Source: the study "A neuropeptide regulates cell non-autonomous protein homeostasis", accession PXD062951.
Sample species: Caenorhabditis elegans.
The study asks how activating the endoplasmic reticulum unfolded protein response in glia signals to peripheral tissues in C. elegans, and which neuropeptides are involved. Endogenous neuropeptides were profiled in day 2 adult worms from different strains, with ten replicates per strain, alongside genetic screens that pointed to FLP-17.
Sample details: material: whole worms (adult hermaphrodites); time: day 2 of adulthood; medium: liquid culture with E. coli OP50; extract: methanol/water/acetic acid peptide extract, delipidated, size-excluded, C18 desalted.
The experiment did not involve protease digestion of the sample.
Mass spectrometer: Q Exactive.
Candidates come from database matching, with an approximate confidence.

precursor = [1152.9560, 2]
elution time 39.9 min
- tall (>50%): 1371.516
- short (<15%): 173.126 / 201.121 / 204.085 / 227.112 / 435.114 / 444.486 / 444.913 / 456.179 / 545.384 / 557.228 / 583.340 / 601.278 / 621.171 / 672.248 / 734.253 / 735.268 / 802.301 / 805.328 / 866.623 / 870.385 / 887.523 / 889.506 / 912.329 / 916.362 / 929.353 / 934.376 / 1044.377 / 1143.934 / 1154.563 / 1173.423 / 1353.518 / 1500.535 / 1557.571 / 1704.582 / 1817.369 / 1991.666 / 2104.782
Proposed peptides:
- TVLDGDM(+15.99)GEPTEDQEDTNDHA (99%)
Molecular formula: C90H137N25O44S
Calculated monoisotopic mass: 2303.8972 Da
Precursor mass error: +0.1 ppm
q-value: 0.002
Precursor neutral mass: 2303.897 Da
Identified fragments: 227.112 is y2, 456.179 is y4, 557.228 is y5, 672.248 is y6, 929.353 is y8, 1044.377 is y9, 1173.423 is y10, 1371.516 is y12, 1557.571 is y14, 1991.666 is y18, 2104.782 is y19, 201.121 is b2, 601.278 is b6, 805.328 is b8, 934.376 is b9, 912.329 is y8-NH3, 1353.518 is y12-H2O, 916.362 is b9-H2O, 173.126 is a2, 1143.934 is precursor-H2O 2+, 435.114 is internal DGDM(+15.99)